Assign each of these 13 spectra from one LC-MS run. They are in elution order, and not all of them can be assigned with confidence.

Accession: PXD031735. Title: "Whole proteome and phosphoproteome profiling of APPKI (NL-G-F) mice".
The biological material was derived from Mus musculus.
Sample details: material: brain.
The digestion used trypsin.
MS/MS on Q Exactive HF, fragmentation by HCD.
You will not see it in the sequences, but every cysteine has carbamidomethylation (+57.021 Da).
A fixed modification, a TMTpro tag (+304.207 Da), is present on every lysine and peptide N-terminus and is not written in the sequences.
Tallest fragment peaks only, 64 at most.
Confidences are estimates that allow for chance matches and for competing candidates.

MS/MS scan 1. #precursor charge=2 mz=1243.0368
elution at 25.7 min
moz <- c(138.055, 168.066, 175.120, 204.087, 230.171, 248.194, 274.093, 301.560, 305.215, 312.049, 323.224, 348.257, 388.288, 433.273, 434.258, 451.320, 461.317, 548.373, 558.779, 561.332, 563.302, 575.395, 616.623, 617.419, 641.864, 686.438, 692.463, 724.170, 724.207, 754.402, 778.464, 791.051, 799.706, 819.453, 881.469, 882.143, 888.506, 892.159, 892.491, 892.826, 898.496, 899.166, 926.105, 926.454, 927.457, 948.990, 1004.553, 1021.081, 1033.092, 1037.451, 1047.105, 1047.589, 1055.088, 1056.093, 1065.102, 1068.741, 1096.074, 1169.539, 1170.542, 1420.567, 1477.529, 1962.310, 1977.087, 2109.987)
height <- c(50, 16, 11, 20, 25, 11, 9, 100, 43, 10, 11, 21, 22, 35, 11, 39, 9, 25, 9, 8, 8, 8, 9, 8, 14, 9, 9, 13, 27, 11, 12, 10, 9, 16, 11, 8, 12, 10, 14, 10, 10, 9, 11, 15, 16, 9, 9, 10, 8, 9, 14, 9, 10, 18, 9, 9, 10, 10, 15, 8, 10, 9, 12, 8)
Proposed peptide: QQYSDQDY(ph)HSS(ph)TEK via the M+1 peak [long shot, 20%]; or QQYSDQDY(ph)HS(ph)STEK via the M+1 peak [long shot, 20%]; or QQYSDQDY(ph)HSST(ph)EK via the M+1 peak [long shot, 10%]; or QQYSDQDYHS(ph)S(ph)TEK via the M+1 peak [long shot, 10%]; or anything else [toss-up, 40%]
Same sequence; the site is what is uncertain.
Peak identities (top candidate): 451.320 [y1] | 433.273 [b1] | 561.332 [b2] | 926.454 [b5] | 1169.539 [b7] | 305.215 [intact tag] | 927.457 [b5 13C] | 1170.542 [b7 13C]

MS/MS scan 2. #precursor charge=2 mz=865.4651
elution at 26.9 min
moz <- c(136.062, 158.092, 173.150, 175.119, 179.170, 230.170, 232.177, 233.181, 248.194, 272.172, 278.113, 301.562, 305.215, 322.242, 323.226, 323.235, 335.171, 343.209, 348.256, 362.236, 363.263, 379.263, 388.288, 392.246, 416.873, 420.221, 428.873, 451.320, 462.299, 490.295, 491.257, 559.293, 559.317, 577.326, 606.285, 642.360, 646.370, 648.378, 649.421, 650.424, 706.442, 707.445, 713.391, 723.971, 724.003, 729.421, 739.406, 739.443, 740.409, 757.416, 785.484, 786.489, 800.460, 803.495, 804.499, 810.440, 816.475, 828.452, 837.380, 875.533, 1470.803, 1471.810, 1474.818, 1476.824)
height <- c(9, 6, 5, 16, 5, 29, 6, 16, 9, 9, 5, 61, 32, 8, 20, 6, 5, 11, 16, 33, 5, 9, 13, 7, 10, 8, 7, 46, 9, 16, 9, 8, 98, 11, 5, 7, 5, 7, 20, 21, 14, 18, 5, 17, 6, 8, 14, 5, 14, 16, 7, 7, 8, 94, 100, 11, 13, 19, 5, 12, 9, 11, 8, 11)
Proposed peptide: GQS(ph)PTAPGPTK via the M+1 peak [likely, 70%]; or GQSPT(ph)APGPTK via the M+1 peak [long shot, 25%]
Same sequence; the site is what is uncertain.
Peak identities (top candidate): 451.320 [y1] | 649.421 [y3] | 706.442 [y4] | 803.495 [y5] | 362.236 [b1] | 490.295 [b2] | 785.484 [y5-H2O] | 559.317 [b3-H3PO4] | 757.416 [b5-H3PO4] | 837.380 [b5-H2O] | 828.452 [b6-H3PO4] | 462.299 [a2] | 305.215 [intact tag] | 650.424 [y3 13C] | 707.445 [y4 13C] | 786.489 [y5-H2O 13C] | 804.499 [y5 13C]

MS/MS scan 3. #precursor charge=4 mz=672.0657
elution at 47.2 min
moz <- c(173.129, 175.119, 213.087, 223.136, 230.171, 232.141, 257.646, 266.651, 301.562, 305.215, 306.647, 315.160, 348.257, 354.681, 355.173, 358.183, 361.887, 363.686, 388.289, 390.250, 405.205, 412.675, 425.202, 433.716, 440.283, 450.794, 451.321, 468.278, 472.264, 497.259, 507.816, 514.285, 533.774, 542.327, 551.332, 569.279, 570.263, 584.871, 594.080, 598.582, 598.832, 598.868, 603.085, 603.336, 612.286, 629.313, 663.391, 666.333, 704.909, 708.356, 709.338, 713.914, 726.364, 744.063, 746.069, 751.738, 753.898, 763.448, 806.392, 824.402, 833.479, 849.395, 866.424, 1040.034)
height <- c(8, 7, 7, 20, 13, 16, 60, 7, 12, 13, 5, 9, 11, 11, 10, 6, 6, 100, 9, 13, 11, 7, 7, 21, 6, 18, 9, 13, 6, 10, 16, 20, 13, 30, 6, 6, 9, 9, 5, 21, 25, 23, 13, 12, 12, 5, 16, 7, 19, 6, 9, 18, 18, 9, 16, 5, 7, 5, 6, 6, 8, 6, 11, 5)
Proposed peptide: YKNS(ph)LETVGT(ph)PDS(ph)GRGR [very likely, 85%]; or YKNSLET(ph)VGT(ph)PDS(ph)GRGR [long shot, 5%]; or YKNS(ph)LET(ph)VGTPDS(ph)GRGR [long shot, 5%]
Same sequence; the site is what is uncertain.
Intensity explained: 51%
Bond coverage: 7 of 16
Peak identities (top candidate): 175.119 [y1] | 232.141 [y2] | 223.136 [y4(2+)] | 412.675 [y7(2+)] | 468.278 [b1] | 450.794 [b2(2+)] | 507.816 [b3(2+)] | 514.285 [y5-H3PO4] | 257.646 [y5-H3PO4(2+)] | 629.313 [y6-H3PO4] | 315.160 [y6-H3PO4(2+)] | 726.364 [y7-H3PO4] | 363.686 [y7-H3PO4(2+)] | 542.327 [b4-H3PO4(2+)] | 598.868 [b5-H3PO4(2+)] | 663.391 [b6-H3PO4(2+)] | 713.914 [b7-H3PO4(2+)] | 753.898 [b7-H2O(2+)] | 763.448 [b8-H3PO4(2+)] | 440.283 [a1] | 213.087 [internal PD] | 305.215 [intact tag]

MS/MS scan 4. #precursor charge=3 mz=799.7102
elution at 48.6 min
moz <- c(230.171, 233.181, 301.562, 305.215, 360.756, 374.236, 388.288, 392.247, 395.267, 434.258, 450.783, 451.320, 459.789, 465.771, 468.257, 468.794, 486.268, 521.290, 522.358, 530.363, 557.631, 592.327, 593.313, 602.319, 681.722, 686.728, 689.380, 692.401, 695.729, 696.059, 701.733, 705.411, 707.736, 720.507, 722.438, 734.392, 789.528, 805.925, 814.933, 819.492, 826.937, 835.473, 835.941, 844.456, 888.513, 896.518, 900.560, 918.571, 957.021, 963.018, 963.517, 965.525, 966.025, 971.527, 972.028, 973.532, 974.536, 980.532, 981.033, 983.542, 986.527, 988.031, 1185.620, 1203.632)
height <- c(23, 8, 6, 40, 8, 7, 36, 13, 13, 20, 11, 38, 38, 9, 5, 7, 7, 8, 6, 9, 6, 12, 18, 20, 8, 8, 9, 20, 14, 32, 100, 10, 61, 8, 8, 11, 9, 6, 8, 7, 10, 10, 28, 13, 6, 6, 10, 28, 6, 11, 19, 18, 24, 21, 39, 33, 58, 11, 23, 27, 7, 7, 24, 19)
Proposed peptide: ESALS(ph)RAS(ph)DES(ph)LRK [near certain, 98%]
Intensity explained: 21%
Bond coverage: 6 of 13
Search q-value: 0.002
Peak identities: 451.320 [y1] | 720.507 [y3] | 360.756 [y3(2+)] | 434.258 [b1] | 521.290 [b2] | 592.327 [b3] | 705.411 [b4] | 789.528 [y4-H3PO4] | 395.267 [y4-H3PO4(2+)] | 918.571 [y5-H3PO4] | 459.789 [y5-H3PO4(2+)] | 465.771 [b6-H3PO4(2+)] | 305.215 [intact tag]

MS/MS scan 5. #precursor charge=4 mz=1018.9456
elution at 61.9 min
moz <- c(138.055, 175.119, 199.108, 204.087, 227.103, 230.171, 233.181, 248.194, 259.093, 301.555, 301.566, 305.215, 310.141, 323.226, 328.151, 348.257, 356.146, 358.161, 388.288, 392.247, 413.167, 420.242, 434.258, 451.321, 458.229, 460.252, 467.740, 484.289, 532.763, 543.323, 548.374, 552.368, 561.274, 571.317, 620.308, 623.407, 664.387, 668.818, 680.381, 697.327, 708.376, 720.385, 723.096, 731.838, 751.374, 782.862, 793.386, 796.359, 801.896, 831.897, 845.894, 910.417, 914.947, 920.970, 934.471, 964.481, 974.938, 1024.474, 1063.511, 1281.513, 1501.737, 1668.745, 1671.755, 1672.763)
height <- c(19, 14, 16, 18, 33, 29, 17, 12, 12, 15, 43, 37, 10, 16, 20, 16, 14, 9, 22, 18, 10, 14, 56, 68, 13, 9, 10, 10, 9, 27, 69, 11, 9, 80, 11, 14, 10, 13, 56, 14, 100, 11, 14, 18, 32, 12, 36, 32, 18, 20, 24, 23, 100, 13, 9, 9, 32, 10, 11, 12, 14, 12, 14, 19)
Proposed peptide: EHHPEEGFS(ph)GSEVEEVPET(ph)PCGSHREEPK via the M+2 peak [long shot, 35%]; or EHHPEEGFS(ph)GS(ph)EVEEVPETPCGSHREEPK via the M+2 peak [long shot, 25%]; or EHHPEEGFS(ph)GSEVEEVPETPCGS(ph)HREEPK via the M+2 peak [long shot, 25%]; or anything else [long shot, 15%]
Same sequence; the site is what is uncertain.
Peak identities (top candidate): 451.321 [y1] | 548.374 [y2] | 434.258 [b1] | 571.317 [b2] | 708.376 [b3] | 934.471 [b5] | 467.740 [b5(2+)] | 1063.511 [b6] | 668.818 [b9-H3PO4(2+)] | 697.327 [b10-H3PO4(2+)] | 543.323 [a2] | 680.381 [a3] | 356.146 [internal PEE] | 358.161 [internal EVE] | 413.167 [internal PEEG] | 305.215 [intact tag]

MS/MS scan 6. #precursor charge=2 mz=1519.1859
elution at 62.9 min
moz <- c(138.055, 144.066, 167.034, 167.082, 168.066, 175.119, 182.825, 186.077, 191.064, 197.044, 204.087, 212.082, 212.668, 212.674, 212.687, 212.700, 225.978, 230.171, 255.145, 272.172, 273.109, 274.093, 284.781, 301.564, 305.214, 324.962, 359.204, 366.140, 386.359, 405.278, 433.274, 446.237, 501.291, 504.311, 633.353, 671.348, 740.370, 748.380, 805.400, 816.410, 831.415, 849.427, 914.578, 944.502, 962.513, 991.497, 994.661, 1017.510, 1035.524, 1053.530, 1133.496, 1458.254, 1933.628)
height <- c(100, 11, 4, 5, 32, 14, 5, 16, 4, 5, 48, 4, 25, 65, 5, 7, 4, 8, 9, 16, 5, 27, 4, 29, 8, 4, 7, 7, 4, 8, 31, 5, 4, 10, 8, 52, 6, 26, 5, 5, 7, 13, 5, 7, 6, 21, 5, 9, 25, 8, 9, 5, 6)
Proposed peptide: QAEDTIS(ph)NASSQLSSPPTS(ph)PQSSPR via the M+1 peak [long shot, 35%]; or QAEDTISNASSQLSS(ph)PPTS(ph)PQSSPR via the M+1 peak [long shot, 30%]; or QAEDTISNAS(ph)SQLSSPPTS(ph)PQSSPR via the M+1 peak [long shot, 15%]; or QAEDTISNASS(ph)QLSSPPTS(ph)PQSSPR via the M+1 peak [long shot, 10%]
Same sequence; the site is what is uncertain.
Peak identities (top candidate): 175.119 [y1] | 272.172 [y2] | 359.204 [y3] | 446.237 [y4] | 671.348 [y6] | 1133.496 [y10] | 433.274 [b1] | 504.311 [b2] | 633.353 [b3] | 748.380 [b4] | 849.427 [b5] | 962.513 [b6] | 255.145 [y2-NH3] | 740.370 [y7-H3PO4] | 1035.524 [y10-H3PO4] | 831.415 [b5-H2O] | 944.502 [b6-H2O] | 405.278 [a1] | 305.214 [intact tag]

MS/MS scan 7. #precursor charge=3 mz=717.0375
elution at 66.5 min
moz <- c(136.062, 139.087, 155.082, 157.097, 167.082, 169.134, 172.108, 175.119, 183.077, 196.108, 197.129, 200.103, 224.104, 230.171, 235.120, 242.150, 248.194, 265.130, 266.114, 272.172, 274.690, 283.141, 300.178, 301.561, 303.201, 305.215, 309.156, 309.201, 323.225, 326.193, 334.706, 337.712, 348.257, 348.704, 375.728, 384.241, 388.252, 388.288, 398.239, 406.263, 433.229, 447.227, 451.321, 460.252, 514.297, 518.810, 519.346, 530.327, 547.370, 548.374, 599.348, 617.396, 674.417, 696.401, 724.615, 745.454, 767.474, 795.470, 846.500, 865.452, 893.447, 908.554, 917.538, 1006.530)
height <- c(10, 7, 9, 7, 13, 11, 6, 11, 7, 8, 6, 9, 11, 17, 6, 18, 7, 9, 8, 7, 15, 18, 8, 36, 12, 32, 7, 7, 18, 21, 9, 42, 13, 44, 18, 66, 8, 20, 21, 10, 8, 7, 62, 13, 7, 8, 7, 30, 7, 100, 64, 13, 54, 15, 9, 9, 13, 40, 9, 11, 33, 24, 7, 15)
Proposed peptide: not identified

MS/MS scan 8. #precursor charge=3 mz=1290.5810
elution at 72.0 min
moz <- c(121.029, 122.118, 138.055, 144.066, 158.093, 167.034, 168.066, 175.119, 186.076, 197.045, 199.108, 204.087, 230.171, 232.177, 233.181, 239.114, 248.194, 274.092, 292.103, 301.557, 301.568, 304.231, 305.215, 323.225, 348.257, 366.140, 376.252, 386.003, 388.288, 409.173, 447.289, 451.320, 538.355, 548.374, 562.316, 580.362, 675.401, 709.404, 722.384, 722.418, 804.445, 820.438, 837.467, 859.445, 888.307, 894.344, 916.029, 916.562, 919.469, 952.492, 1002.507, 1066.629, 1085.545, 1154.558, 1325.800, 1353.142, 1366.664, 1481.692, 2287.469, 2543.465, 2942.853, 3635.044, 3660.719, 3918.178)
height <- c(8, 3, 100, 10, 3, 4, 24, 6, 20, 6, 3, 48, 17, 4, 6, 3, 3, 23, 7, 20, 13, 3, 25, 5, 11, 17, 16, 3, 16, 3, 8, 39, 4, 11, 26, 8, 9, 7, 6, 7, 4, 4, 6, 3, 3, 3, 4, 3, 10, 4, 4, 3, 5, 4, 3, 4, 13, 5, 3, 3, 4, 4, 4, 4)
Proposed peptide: AADLEDT(ph)T(ph)EEETAKDN(deam)GEVEDQEEK via the M+1 peak [very likely, 90%]
Intensity explained: 30%
Bond coverage: 13 of 24
Peak identities: 451.320 [y1] | 580.362 [y2] | 709.404 [y3] | 837.467 [y4] | 952.492 [y5] | 1366.664 [y9] | 1481.692 [y10] | 376.252 [b1] | 447.289 [b2] | 562.316 [b3] | 675.401 [b4] | 804.445 [b5] | 919.469 [b6] | 820.438 [y4-NH3] | 1002.507 [b7-H3PO4] | 348.257 [a1] | 305.215 [intact tag]

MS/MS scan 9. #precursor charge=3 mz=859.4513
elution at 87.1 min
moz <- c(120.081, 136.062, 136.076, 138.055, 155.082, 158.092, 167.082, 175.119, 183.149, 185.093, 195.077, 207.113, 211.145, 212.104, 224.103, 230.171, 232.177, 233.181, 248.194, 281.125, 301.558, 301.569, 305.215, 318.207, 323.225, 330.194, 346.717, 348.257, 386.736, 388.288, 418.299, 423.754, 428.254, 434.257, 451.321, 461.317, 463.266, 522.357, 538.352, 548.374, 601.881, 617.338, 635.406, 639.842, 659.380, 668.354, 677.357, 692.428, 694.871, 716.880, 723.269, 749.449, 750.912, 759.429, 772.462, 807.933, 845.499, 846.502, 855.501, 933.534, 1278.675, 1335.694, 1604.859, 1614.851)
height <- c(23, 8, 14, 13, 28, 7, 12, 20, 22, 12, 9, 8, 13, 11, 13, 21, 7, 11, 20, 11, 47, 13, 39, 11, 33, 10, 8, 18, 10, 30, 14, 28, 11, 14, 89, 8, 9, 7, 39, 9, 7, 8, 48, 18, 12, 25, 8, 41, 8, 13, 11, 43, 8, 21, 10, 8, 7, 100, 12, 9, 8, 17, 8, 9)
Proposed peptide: RES(ph)LTSFGNGPLSPGGPSK [near certain, 98%]
Intensity explained: 60%
Bond coverage: 8 of 18
Peak identities: 451.321 [y1] | 538.352 [y2] | 635.406 [y3] | 318.207 [y3(2+)] | 692.428 [y4] | 346.717 [y4(2+)] | 749.449 [y5] | 846.502 [y6] | 423.754 [y6(2+)] | 933.534 [y7] | 461.317 [b1] | 750.912 [y13-H2O(2+)] | 659.380 [b3-H3PO4] | 330.194 [b3-H3PO4(2+)] | 772.462 [b4-H3PO4] | 386.736 [b4-H3PO4(2+)] | 1278.675 [b9-H3PO4] | 639.842 [b9-H3PO4(2+)] | 1335.694 [b10-H3PO4] | 668.354 [b10-H3PO4(2+)] | 716.880 [b11-H3PO4(2+)] | 155.082 [internal GP] | 167.082 [internal SP-H2O] | 183.149 [internal PL-CO] | 185.093 [internal SP] | 211.145 [internal PL] | 212.104 [internal PGG] | 120.081 [imm(F)] | 305.215 [intact tag]

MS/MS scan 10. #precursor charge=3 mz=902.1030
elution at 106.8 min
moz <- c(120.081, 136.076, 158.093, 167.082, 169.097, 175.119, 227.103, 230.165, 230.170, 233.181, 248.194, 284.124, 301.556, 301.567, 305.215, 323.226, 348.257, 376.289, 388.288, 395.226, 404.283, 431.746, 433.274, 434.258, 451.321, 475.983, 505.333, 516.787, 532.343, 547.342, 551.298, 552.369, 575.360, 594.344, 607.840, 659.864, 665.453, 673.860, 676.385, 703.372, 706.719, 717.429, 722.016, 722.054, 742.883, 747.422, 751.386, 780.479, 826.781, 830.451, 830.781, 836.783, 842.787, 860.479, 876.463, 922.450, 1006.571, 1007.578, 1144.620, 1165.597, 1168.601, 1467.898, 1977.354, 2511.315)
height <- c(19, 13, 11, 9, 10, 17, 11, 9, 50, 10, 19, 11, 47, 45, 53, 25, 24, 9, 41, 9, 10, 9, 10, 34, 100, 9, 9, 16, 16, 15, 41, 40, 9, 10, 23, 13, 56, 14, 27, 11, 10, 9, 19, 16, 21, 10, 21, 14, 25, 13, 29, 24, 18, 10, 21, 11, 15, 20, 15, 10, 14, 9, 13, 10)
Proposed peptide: ELEAERS(ph)LMSS(ph)PEDLTK via the M+1 peak [likely, 70%]; or ELEAERS(ph)LMS(ph)SPEDLTK via the M+1 peak [long shot, 25%]
Same sequence; the site is what is uncertain.
Peak identities (top candidate): 451.321 [y1] | 552.369 [y2] | 665.453 [y3] | 780.479 [y4] | 1006.571 [y6] | 434.258 [b1] | 547.342 [b2] | 676.385 [b3] | 747.422 [b4] | 876.463 [b5] | 516.787 [b6(2+)] | 551.298 [b7-H3PO4(2+)] | 607.840 [b8-H3PO4(2+)] | 305.215 [intact tag] | 1007.578 [y6 13C]

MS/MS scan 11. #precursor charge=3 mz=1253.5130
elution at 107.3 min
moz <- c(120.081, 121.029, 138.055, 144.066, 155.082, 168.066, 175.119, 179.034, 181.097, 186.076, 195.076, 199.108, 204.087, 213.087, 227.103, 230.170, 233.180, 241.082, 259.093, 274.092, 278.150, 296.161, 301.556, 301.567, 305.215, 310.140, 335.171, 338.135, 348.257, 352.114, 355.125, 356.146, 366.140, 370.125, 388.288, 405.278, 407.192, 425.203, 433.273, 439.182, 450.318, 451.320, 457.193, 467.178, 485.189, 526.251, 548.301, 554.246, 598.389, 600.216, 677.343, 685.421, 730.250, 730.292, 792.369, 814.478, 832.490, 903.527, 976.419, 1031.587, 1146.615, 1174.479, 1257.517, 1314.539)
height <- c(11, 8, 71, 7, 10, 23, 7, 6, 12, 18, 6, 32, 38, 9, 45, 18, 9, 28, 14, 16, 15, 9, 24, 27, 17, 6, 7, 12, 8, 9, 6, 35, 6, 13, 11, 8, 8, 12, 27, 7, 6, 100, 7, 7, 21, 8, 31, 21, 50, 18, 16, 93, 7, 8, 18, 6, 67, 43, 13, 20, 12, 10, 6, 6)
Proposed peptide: QDEDS(ph)DS(ph)EM(ox)GPPTEEPEEEDGAAFSFK via the M+1 peak [likely, 70%]; or QDEDS(ph)DSEM(ox)GPPT(ph)EEPEEEDGAAFSFK via the M+1 peak [long shot, 15%]; or anything else [long shot, 15%]
Same sequence; the site is what is uncertain.
Peak identities (top candidate): 451.320 [y1] | 598.389 [y2] | 685.421 [y3] | 832.490 [y4] | 903.527 [y5] | 1031.587 [y7] | 1146.615 [y8] | 433.273 [b1] | 548.301 [b2] | 677.343 [b3] | 792.369 [b4] | 814.478 [y4-H2O] | 976.419 [b6-H3PO4] | 405.278 [a1] | 155.082 [internal GP] | 181.097 [internal PT-H2O] | 199.108 [internal PT] | 227.103 [internal EP] | 241.082 [internal EE-H2O] | 259.093 [internal EE] | 278.150 [internal PPT-H2O] | 296.161 [internal PPT] | 338.135 [internal EEP-H2O] | 356.146 [internal EEP] | 425.203 [internal PPTE] | 457.193 [internal PTEE] | 485.189 [internal EEPE] | 554.246 [internal PPTEE] | 600.216 [internal PEEED] | 120.081 [imm(F)] | 305.215 [intact tag]

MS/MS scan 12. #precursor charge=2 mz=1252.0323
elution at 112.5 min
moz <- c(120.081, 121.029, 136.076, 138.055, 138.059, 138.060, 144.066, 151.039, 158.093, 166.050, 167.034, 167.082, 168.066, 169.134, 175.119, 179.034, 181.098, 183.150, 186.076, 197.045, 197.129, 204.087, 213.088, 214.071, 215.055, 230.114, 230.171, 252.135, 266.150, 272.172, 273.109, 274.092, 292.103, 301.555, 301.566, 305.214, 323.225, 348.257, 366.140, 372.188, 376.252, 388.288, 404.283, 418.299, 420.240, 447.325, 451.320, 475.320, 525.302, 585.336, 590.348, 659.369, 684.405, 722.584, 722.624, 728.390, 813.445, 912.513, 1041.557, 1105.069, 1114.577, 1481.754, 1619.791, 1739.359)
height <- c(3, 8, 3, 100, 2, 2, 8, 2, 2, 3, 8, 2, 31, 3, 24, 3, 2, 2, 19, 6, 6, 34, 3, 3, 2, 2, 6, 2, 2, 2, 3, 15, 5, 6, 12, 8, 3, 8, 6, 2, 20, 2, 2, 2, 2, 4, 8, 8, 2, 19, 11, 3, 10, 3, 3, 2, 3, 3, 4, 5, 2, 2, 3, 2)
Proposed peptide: AVDS(ph)S(ph)S(ph)EEIEVEVPVVDR [near certain, 98%]
Intensity explained: 27%
Bond coverage: 9 of 17
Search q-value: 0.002
Peak identities: 175.119 [y1] | 585.336 [y5] | 684.405 [y6] | 813.445 [y7] | 912.513 [y8] | 1041.557 [y9] | 376.252 [b1] | 475.320 [b2] | 590.348 [b3] | 158.093 [y1-NH3] | 372.188 [y3-NH3] | 1481.754 [y13-H3PO4] | 659.369 [b4-H3PO4] | 348.257 [a1] | 447.325 [a2] | 305.214 [intact tag]

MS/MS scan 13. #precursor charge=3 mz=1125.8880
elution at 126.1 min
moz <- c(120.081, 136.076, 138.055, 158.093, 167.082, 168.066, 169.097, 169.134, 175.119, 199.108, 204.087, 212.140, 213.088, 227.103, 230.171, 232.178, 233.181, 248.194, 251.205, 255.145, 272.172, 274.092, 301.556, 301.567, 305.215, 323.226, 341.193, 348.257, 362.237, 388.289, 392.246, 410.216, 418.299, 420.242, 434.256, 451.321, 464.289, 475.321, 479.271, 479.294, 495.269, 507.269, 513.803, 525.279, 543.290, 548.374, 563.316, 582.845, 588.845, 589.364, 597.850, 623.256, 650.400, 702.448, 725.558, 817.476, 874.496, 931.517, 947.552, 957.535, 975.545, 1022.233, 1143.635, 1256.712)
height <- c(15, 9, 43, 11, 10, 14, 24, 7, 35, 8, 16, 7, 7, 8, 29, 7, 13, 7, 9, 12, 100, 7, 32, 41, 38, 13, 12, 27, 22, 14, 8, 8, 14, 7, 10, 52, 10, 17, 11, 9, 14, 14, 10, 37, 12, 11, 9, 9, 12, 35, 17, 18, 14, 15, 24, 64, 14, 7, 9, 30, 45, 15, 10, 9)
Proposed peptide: GLNLDGTPALSTLGGFS(ph)PAS(ph)KPSS(ph)PR [long shot, 30%]; or GLNLDGTPALS(ph)TLGGFS(ph)PASKPSS(ph)PR [long shot, 20%]; or GLNLDGTPALST(ph)LGGFS(ph)PASKPSS(ph)PR [long shot, 15%]; or GLNLDGTPALS(ph)TLGGFSPAS(ph)KPSS(ph)PR [long shot, 15%]; or anything else [long shot, 20%]
Same sequence; the site is what is uncertain.
Peak identities (top candidate): 175.119 [y1] | 272.172 [y2] | 623.256 [y5] | 362.237 [b1] | 475.321 [b2] | 589.364 [b3] | 702.448 [b4] | 817.476 [b5] | 874.496 [b6] | 975.545 [b7] | 1143.635 [b9] | 1256.712 [b10] | 158.093 [y1-NH3] | 255.145 [y2-NH3] | 341.193 [y3-H3PO4] | 525.279 [y5-H3PO4] | 479.294 [y6-H3PO4(2+)] | 957.535 [b7-H2O] | 947.552 [a7] | 169.097 [internal PA] | 199.108 [internal TP] | 120.081 [imm(F)] | 305.215 [intact tag]